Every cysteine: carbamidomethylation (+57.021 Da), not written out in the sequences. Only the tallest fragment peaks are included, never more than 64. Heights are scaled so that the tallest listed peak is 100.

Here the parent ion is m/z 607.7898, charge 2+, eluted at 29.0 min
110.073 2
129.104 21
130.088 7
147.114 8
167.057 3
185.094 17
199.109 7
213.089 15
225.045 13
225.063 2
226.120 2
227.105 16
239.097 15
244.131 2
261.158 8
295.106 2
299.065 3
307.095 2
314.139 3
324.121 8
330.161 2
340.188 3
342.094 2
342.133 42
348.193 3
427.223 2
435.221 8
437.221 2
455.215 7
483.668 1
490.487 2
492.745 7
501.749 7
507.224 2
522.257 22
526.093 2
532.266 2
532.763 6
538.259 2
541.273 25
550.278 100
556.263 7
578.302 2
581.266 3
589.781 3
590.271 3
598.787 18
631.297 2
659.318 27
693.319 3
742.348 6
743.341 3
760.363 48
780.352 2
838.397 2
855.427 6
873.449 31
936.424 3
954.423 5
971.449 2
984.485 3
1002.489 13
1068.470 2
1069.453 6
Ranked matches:
* DPELTHSSSNK 0.99
Mass error: +6.2 ppm
Share of listed intensity explained: 87%
Cleavages seen: 10 of 10
Source protein: Ras-related protein Rab-23 (RAB23, Q9ULC3)
Residues: 180-190
Species: Homo sapiens
Residues whose order the peaks leave open: none
Annotated peaks: 147.11 = y1 +K | 261.16 = y2 +N | 348.19 = y3 +S | 435.22 = y4 +S | 522.26 = y5 +S | 659.32 = y6 +H | 330.16 = y6^2+ | 760.36 = y7 +T | 873.45 = y8 +L | 437.22 = y8^2+ | 1002.49 = y9 +E | 501.75 = y9^2+ | 550.28 = y10^2+ +P | 213.09 = b2 +DP | 342.13 = b3 +E | 455.22 = b4 +L | 556.26 = b5 +T | 693.32 = b6 +H | 780.35 = b7 +S | 954.42 = b9 +SS | 1068.47 = b10 +N | 129.10 = y1-18 | 130.09 = y1-17 | 244.13 = y2-17 | 742.35 = y7-18 | 743.34 = y7-17 | 855.43 = y8-18 | 984.49 = y9-18 | 492.75 = y9-18^2+ | 541.27 = y10-18^2+ | 324.12 = b3-18 | 538.26 = b5-18 | 936.42 = b9-18 | 185.09 = a2 | 314.14 = a3 | 427.22 = a4 | 598.79 = precursor-18^2+ | 199.11 = internal-PE-28 | 227.11 = internal-PE | 340.19 = internal-PEL | 578.30 = internal-PELTH | 110.07 = H immonium

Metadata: Derived from Homo sapiens. Frag. method: HCD.